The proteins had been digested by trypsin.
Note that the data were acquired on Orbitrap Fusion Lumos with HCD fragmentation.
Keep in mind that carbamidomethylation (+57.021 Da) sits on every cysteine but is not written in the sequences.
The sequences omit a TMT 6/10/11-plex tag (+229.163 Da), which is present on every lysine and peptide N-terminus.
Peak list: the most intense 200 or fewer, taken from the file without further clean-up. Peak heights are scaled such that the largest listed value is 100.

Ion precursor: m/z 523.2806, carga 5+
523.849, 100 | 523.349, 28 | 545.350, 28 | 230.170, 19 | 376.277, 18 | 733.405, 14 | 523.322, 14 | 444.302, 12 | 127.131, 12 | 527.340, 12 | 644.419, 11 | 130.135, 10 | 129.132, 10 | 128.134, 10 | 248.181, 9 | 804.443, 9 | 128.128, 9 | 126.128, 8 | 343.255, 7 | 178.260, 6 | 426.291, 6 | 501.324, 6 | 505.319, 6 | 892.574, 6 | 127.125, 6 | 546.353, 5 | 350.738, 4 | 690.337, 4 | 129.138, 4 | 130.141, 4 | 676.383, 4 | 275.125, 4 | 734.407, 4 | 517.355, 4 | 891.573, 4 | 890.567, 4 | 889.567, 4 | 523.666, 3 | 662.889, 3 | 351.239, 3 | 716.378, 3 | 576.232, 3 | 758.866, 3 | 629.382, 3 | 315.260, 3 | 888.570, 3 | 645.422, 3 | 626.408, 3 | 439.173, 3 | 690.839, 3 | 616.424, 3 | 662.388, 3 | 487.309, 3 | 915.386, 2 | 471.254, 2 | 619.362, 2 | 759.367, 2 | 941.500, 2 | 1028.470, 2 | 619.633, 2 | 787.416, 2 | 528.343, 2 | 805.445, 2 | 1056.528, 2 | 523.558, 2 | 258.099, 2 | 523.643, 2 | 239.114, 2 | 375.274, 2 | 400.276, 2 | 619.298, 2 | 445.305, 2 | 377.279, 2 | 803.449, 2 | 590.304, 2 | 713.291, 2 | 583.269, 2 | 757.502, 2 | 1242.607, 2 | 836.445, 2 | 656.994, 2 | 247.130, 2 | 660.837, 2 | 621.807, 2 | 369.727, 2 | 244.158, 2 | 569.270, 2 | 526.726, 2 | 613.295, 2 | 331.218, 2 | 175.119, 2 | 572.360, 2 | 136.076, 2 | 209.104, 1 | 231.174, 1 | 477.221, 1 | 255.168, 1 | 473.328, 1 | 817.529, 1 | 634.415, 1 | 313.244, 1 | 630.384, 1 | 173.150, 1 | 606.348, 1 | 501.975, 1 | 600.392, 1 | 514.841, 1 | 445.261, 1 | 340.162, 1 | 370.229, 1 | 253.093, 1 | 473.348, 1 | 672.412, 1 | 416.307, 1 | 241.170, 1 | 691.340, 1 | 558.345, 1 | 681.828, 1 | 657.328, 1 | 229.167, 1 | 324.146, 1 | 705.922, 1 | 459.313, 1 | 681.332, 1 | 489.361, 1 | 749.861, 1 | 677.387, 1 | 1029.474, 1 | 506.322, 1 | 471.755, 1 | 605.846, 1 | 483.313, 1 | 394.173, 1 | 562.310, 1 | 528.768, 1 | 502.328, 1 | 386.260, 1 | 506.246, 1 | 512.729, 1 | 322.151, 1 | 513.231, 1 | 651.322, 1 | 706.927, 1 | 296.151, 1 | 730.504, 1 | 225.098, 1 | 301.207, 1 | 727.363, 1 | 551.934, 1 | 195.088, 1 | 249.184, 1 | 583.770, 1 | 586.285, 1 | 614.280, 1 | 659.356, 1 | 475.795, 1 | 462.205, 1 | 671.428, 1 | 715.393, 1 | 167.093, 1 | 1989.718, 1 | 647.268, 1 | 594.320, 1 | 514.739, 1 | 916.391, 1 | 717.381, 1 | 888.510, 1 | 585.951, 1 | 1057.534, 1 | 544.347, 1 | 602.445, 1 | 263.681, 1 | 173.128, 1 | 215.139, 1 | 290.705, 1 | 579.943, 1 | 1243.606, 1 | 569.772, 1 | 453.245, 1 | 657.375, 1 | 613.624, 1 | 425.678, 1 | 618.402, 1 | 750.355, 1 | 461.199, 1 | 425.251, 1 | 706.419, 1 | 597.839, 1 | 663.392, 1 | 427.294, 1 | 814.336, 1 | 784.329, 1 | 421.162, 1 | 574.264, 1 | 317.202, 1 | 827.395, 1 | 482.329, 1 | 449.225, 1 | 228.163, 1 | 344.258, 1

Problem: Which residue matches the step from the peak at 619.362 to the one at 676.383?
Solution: The step is 57.021; glycine (G) has residue mass 57.021 and matches it.

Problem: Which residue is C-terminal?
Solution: K (lysine).

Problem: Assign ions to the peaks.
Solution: y1 +K = 376.277, y2 +E = 505.319, y3 +N = 619.362, y4 +G = 676.383, y5 +G = 733.405, y6 +A = 804.443, y7 +H = 941.500, y7++ = 471.254, y8 +D = 1056.528, y8++ = 528.768, y9 +W = 1242.607, y9++ = 621.807, y10++ +H = 690.337, y11++ +H = 758.866, y11+++ = 506.246, y12++ +H = 827.395, y12+++ = 551.934, y14+++ +TT = 619.298, y15+++ +L = 656.994, b1 +L = 343.255, b2 +T = 444.302, b3 +T = 545.350, b4 +V = 644.419, b5 +L = 757.502, b12++ = 836.445, y2-H2O = 487.309, y2-H2O++ = 244.158, y4-NH3 = 659.356, y5-H2O = 715.393, y5-NH3 = 716.378, y6-NH3 = 787.416, y9-NH3++ = 613.295, y10-H2O++ = 681.332, y10-NH3++ = 681.828, y11-H2O++ = 749.861, b2-H2O = 426.291, b3-H2O = 527.340, b4-H2O = 626.408, a1 = 315.260, a2 = 416.307, a3 = 517.355, a4 = 616.424, internal HA = 209.104, internal LT = 215.139, internal DH-CO = 225.098, internal TH = 239.114, internal HH-CO = 247.130, internal DH = 253.093, internal HH = 275.125, internal HW-CO = 296.151, internal TTH-H2O = 322.151, internal HW = 324.146, internal TTH = 340.162, internal HWD = 439.173, internal LTTH = 453.245, internal TTHH = 477.221, internal THHH = 513.231, internal HHWD = 576.232, intact tag = 230.170, reporter ion = 126.128, reporter ion = 127.125, reporter ion = 127.131, reporter ion = 128.128, reporter ion = 128.134, reporter ion = 129.132, reporter ion = 129.138, reporter ion = 130.135, reporter ion = 130.141, intact tag M+1 = 231.174, b1 M+1 = 344.258, y1 M+1 = 377.279, b2-H2O M+1 = 427.294, b2 M+1 = 445.305, y7++ M+1 = 471.755, y2 M+1 = 506.322, b3-H2O M+1 = 528.343, b3 M+1 = 546.353, y14+++ M+1 = 619.633, b4 M+1 = 645.422, y15+++ M+1 = 657.328, y4 M+1 = 677.387, y10++ M+1 = 690.839, y10++ M+2 = 691.340, y5-NH3 M+1 = 717.381, y5 M+1 = 734.407, y11++ M+1 = 759.367, y6 M+1 = 805.445, y8 M+1 = 1057.534, y9 M+1 = 1243.606

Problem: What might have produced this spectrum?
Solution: LTTVLTTHHHWDHAGGNEK
Match confidence: 99%

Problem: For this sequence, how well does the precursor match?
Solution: With a calculated m/z of 523.2805, the error comes to +0.2 ppm.

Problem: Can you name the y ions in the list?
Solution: y1, y2, y3, y4, y5, y6, y7, y8, y9, y10, y11, y12, y14 and y15.